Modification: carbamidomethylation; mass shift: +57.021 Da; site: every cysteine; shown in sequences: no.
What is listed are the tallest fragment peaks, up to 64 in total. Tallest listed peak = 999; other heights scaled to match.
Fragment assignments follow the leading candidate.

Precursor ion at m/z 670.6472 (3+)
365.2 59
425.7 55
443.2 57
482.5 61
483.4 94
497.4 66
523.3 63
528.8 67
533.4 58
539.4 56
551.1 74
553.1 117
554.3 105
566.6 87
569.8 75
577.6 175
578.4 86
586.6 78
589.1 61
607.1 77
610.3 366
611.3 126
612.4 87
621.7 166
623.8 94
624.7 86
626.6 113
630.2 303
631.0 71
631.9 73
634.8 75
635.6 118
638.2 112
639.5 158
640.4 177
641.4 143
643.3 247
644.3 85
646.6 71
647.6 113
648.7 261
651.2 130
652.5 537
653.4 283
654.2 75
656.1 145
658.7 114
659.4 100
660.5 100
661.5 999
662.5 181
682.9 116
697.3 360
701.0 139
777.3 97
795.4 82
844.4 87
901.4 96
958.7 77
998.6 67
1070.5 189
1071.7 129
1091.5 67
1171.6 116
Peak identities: 553.1 y5, 610.3 y6, 697.3 y7, 844.4 y8, 901.4 y9, 523.3 y11^2, 640.4 y13^2, 483.4 b11^2, 701.0 b16^2, 1091.5 b13-18, 611.3 y6 isotope
Proposed sequence: SSKGSIGGGFSSGGFSGGSFSR (confidence 45%); else SSKGSLGGGFSSGGFSGGSFSR (confidence 45%)

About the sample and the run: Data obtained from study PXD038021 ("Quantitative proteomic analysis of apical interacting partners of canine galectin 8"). Sample species: Canis lupus familiaris. The sample: treatment: GST-galectin 8 pull-down; extract: apical biotinylation and two-step affinity purification. Protein cleavage by trypsin. Fragmentation: CID; instrument: LTQ Orbitrap Elite. MS2 resolution: low (0.5 m/z tolerance).